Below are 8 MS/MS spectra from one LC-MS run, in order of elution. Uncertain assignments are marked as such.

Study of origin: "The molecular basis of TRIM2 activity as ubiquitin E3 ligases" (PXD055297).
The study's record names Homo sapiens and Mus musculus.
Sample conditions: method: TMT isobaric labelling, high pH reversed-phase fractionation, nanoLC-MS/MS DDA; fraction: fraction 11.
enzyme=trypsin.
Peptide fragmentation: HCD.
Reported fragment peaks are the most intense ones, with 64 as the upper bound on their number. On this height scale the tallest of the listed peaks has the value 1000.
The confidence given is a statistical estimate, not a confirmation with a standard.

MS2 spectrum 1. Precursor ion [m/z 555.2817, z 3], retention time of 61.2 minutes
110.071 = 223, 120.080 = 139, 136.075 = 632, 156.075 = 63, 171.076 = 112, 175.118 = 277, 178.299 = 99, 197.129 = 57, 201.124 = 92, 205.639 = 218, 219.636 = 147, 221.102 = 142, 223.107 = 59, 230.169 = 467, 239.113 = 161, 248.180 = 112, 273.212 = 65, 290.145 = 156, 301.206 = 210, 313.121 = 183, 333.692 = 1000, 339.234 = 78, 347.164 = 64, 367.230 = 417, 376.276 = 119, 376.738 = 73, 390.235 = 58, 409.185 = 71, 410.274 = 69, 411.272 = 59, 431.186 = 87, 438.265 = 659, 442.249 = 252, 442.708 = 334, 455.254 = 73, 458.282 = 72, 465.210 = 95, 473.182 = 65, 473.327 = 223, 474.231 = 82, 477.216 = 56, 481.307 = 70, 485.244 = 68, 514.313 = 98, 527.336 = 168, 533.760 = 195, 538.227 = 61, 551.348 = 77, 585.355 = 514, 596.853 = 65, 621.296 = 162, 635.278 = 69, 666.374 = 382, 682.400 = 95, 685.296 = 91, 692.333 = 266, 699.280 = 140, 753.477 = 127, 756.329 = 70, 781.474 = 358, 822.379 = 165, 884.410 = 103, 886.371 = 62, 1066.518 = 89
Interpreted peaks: 175.118 = y1 +R; 290.145 = y2 +D; 538.227 = y4 +TM(+15.99); 685.296 = y5 +F; 756.329 = y6 +A; 301.206 = b1 +(+229.16)-A; 438.265 = b2 +H; 219.636 = b2^2; 551.348 = b3 +L; 666.374 = b4 +D; 333.692 = b4^2; 390.235 = b5^2 +I; 474.231 = y4-64; 621.296 = y5-64; 692.333 = y6-64; 273.212 = a1; 410.274 = a2; 110.071 = imm H; 120.080 = imm F; 230.169 = intact tag
Sequence: (+229.16)-AHLDIEAFTM(+15.99)DR
Confidence in the match: 0.99
Chemical formula: C69[13C]4H115N18[15N]O23S | Cleavages seen: 10 of 11

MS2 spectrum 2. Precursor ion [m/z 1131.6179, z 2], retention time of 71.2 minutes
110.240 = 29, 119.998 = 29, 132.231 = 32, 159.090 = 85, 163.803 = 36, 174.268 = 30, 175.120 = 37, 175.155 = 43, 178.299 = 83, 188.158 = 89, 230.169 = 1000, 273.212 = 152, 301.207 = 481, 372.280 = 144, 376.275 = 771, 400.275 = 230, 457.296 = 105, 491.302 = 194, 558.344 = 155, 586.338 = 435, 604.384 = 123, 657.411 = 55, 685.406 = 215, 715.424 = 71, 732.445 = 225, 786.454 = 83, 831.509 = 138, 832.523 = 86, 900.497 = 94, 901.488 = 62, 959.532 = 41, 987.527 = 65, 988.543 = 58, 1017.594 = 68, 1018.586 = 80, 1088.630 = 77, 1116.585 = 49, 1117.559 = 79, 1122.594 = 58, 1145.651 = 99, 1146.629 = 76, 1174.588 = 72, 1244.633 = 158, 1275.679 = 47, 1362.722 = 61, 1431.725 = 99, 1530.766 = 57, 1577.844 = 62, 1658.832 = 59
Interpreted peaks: 376.275 = y1 +K(+229.16); 491.302 = y2 +D; 604.384 = y3 +L; 732.445 = y4 +Q; 831.509 = y5 +V; 1017.594 = y6 +W; 1088.630 = y7 +A; 1145.651 = y8 +G; 301.207 = b1 +(+229.16)-A; 400.275 = b2 +V; 457.296 = b3 +G; 586.338 = b4 +E; 685.406 = b5 +V; 786.454 = b6 +T; 900.497 = b7 +N; 987.527 = b8 +S; 1116.585 = b9 +E; 1244.633 = b11 +GA; 715.424 = y4-17; 273.212 = a1; 372.280 = a2; 558.344 = a4; 657.411 = a5; 959.532 = a8; 1122.594 = precursor-17^2; 159.090 = imm W; 230.169 = intact tag
Sequence: (+229.16)-AVGEVTNSEGAWVQLDK(+229.16) selected as M+1
Confidence in the match: 0.99
Chemical formula: C94[13C]8H163N23[15N]2O32 | Cleavages seen: 16 of 16 | From protein: E3 ubiquitin-protein ligase MYCBP2 (Mycbp2, Q7TPH6)

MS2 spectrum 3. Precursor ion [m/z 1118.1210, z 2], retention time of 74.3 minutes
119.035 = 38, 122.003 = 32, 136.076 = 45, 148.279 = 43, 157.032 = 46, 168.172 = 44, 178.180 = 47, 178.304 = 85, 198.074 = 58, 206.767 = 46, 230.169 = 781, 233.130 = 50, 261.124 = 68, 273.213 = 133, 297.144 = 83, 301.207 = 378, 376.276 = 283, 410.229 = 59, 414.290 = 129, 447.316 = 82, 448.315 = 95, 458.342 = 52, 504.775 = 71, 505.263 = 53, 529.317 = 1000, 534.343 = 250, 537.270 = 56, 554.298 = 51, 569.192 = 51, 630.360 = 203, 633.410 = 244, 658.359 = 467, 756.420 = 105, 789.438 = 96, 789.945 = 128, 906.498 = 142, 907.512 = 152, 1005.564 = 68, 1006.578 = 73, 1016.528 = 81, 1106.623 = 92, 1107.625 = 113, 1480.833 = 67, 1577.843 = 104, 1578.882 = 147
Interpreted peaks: 376.276 = y1 +K(+229.16); 447.316 = y2 +A; 534.343 = y3 +S; 633.410 = y4 +V; 906.498 = y7 +GTD; 1106.623 = y9 +TV; 301.207 = b1 +(+229.16)-A; 414.290 = b2 +L; 529.317 = b3 +D; 658.359 = b4 +E; 273.213 = a1; 630.360 = a4; 233.130 = internal PY-28; 261.124 = internal PY; 136.076 = imm Y; 230.169 = intact tag; 1107.625 = y9 13C
Sequence: (+229.16)-ALDEPPYLTVGTDVSAK(+229.16) selected as M+1
Confidence in the match: 0.99
Chemical formula: C95[13C]8H166N20[15N]2O32 | Cleavages seen: 10 of 16

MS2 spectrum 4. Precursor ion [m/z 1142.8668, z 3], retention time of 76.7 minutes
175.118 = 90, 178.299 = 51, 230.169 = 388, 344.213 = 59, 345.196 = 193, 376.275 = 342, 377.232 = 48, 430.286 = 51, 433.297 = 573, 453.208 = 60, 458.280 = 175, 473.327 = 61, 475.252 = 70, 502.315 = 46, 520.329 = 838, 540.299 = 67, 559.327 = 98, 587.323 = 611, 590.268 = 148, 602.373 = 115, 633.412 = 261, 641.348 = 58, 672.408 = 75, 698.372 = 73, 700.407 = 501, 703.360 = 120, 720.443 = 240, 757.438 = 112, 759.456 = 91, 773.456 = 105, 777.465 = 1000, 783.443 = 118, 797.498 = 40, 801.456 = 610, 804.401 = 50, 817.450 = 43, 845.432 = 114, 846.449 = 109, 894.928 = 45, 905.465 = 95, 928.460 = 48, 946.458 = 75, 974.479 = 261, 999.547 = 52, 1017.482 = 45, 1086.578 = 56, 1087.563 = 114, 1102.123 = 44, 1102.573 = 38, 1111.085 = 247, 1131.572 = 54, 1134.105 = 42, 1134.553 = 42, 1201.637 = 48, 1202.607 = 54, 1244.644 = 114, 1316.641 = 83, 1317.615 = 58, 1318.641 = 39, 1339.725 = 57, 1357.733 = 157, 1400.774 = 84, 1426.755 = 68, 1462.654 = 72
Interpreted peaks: 175.118 = y1 +R; 453.208 = y3 +YD; 590.268 = y4 +H; 703.360 = y5 +I; 804.401 = y6 +T; 377.232 = b1 +(+229.16)-F; 540.299 = b2 +Y; 641.348 = b3 +T; 698.372 = b4 +G; 845.432 = b5 +F; 974.479 = b6 +E; 1087.563 = b7 +I; 1316.641 = b9 +ND; 230.169 = intact tag
Sequence: (+229.16)-FYTGFEINDQTGNALTENEM(+15.99)TTIHYDR selected as M+1
Confidence in the match: 0.80
Other contenders: (+229.16)-FYTGFEIN(+0.98)DQTGNALTENEM(+15.99)TTIHYDR [0.05]

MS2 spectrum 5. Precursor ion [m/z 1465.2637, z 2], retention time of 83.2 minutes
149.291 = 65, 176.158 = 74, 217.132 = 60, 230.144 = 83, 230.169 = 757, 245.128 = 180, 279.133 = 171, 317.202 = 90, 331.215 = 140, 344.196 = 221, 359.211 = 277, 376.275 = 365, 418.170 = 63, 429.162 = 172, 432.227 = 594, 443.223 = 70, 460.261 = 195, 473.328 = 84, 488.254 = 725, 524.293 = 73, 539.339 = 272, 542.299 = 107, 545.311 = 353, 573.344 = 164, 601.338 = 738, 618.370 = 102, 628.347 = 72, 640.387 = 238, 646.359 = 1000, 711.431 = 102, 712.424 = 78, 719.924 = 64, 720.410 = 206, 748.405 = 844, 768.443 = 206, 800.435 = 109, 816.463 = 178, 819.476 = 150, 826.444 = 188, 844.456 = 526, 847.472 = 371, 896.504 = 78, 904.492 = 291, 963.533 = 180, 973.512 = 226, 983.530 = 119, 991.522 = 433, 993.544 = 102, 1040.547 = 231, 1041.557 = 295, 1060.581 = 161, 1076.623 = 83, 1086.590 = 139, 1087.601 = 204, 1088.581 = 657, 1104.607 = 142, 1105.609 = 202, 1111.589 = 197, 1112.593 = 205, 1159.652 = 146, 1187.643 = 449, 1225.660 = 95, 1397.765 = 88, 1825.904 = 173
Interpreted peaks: 376.275 = y1 +K(+229.16); 539.339 = y2 +Y; 640.387 = y3 +T; 711.431 = y4 +A; 768.443 = y5 +G; 896.504 = y6 +Q; 983.530 = y7 +S; 1040.547 = y8 +G; 1111.589 = y9 +A; 359.211 = b1 +(+229.16)-E; 488.254 = b2 +E; 601.338 = b3 +L; 748.405 = b4 +F; 847.472 = b5 +V; 904.492 = b6 +G; 991.522 = b7 +S; 1104.607 = b8 +L; 973.512 = b7-18; 1086.590 = b8-18; 331.215 = a1; 460.261 = a2; 573.344 = a3; 720.410 = a4; 819.476 = a5; 963.533 = a7; 429.162 = internal PSED; 230.169 = intact tag; 1041.557 = y8 13C; 1087.601 = b8-18 13C; 1105.609 = b8 13C; 1112.593 = y9 13C
Sequence: (+229.16)-EELFVGSLPSEDTALAGSQGATYK(+229.16) selected as M+1
Confidence in the match: 0.99
Chemical formula: C124[13C]8H208N28[15N]2O44 | Cleavages seen: 17 of 23 | From protein: Nucleolar complex protein 4 homolog (Noc4l, Q8BHY2)

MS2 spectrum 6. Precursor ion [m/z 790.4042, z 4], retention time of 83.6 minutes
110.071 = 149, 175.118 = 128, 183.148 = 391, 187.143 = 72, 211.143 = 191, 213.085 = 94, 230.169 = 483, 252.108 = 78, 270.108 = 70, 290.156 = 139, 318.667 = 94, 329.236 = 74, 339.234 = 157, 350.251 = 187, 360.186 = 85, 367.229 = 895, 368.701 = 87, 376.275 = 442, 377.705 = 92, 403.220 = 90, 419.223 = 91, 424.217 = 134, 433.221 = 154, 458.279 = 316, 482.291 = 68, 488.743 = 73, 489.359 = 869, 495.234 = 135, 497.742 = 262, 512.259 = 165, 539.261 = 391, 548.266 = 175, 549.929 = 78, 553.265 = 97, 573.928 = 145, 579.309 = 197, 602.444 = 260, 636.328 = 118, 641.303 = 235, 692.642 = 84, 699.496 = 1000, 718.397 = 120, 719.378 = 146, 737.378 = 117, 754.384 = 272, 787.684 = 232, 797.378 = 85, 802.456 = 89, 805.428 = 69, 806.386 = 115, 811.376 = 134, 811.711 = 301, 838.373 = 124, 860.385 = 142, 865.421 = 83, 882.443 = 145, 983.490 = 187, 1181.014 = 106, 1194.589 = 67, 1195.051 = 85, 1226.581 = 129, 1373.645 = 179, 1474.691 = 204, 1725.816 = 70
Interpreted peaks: 175.118 = y1 +R; 512.259 = y3 +W(+3.99)F; 641.303 = y4 +E; 754.384 = y5 +I; 882.443 = y6 +Q; 983.490 = y7 +T; 1226.581 = y9 +NE; 1373.645 = y10 +F; 1474.691 = y11 +T; 806.386 = y12^2 +H; 1725.816 = y13 +N; 367.229 = b1 +(+229.16)-H; 368.701 = b5^2; 495.234 = y3-17; 865.421 = y6-17; 433.221 = y6-17^2; 548.266 = y8-17^2; 797.378 = y12-18^2; 719.378 = b5-17; 360.186 = b5-17^2; 424.217 = b6-17^2; 488.743 = b7-17^2; 539.261 = b8-17^2; 1194.589 = b19-17^2; 339.234 = a1; 110.071 = imm H; 230.169 = intact tag
Sequence: (+229.16)-HPNGTQETILLNHTFNETQIEW(+3.99)FR
Confidence in the match: 0.85
Chemical formula: C138[13C]4H213N38[15N]O43 | Cleavages seen: 13 of 23

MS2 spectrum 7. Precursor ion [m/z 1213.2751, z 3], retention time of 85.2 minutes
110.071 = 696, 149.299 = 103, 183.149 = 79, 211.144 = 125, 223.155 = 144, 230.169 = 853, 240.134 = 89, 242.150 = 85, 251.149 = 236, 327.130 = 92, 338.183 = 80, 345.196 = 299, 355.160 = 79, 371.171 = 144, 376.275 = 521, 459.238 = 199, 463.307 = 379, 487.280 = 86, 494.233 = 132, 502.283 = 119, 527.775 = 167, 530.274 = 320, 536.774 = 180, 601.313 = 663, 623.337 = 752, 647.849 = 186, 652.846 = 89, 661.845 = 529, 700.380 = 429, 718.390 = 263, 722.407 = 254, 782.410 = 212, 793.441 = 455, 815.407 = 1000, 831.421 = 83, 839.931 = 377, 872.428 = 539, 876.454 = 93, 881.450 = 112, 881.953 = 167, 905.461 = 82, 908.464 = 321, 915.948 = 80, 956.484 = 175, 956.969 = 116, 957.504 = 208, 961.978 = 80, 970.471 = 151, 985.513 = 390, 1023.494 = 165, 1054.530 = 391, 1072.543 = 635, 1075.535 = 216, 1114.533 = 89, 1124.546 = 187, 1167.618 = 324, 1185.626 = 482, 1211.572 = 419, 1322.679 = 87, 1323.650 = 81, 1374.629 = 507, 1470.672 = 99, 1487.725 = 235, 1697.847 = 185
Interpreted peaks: 376.275 = y1 +K(+229.16); 463.307 = y2 +S; 623.337 = y3 +C(+57.02); 722.407 = y4 +V; 793.441 = y5 +A; 908.464 = y6 +D; 1023.494 = y7 +D; 1124.546 = y8 +T; 1211.572 = y9 +S; 1374.629 = y10 +Y; 1487.725 = y11 +L; 1697.847 = y13 +PL; 345.196 = b1 +(+229.16)-D; 459.238 = b2 +N; 530.274 = b3 +A; 601.313 = b4 +A; 700.380 = b5 +V; 815.407 = b6 +D; 872.428 = b7 +G; 985.513 = b8 +I; 1072.543 = b9 +S; 1185.626 = b10 +L; 1322.679 = b11 +H; 661.845 = b11^2; 718.390 = b12^2 +L; 782.410 = b13^2 +Q; 839.931 = b14^2 +D; 970.471 = b16^2 +TC(+57.02); 1075.535 = b18^2 +PL; 223.155 = y2-18^2; 1054.530 = b9-18; 1167.618 = b10-18; 652.846 = b11-18^2; 831.421 = b14-17^2; 881.450 = b15-18^2; 502.283 = a3; 183.149 = internal PL-28; 211.144 = internal PL; 242.150 = internal LQ; 251.149 = internal LH; 338.183 = internal SLH; 371.171 = internal C(+57.02)PL; 494.233 = internal HLQD; 110.071 = imm H; 230.169 = intact tag; 881.953 = b15-18^2 13C
Sequence: (+229.16)-DNAAVDGISLHLQDTC(+57.02)PLLYSTDDAVC(+57.02)SK(+229.16) selected as M+1
Confidence in the match: 0.99
Chemical formula: C149[13C]8H252N38[15N]2O54S2 | Cleavages seen: 26 of 28 | From protein: Nuclear pore complex protein Nup155 (Nup155, Q99P88)

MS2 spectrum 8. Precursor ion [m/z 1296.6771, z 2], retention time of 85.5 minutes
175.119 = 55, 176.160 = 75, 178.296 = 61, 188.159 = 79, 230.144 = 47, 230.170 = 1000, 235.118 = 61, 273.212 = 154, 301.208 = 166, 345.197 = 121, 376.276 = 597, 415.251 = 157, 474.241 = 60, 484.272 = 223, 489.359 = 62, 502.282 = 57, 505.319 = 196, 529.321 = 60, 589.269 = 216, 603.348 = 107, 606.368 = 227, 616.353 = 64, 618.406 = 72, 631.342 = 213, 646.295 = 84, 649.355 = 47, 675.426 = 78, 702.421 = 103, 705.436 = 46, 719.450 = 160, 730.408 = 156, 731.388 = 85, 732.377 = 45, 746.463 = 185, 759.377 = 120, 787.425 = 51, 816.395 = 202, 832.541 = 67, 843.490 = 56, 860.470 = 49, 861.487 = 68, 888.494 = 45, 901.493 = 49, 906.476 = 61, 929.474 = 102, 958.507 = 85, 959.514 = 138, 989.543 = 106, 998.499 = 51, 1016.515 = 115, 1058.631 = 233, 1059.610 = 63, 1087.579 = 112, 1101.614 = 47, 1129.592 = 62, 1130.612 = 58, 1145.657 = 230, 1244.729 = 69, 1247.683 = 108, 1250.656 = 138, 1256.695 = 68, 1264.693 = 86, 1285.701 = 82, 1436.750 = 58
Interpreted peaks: 376.276 = y1 +K(+229.16); 505.319 = y2 +E; 618.406 = y3 +L; 675.426 = y4 +G; 746.463 = y5 +A; 861.487 = y6 +D; 989.543 = y8 +GA; 888.494 = y16^2; 345.197 = b1 +(+229.16)-D; 474.241 = b2 +E; 589.269 = b3 +D; 646.295 = b4 +G; 759.377 = b5 +L; 816.395 = b6 +G; 929.474 = b7 +I; 1016.515 = b8 +S; 1129.592 = b9 +I; 843.490 = y6-18; 1285.701 = y12-64; 998.499 = b8-18; 230.170 = intact tag
Sequence: (+229.16)-DEDGLGISIIGM(+15.99)GVGADAGLEK(+229.16) selected as M+1
Confidence in the match: 0.90
Chemical formula: C105[13C]8H189N25[15N]2O39S | Cleavages seen: 16 of 21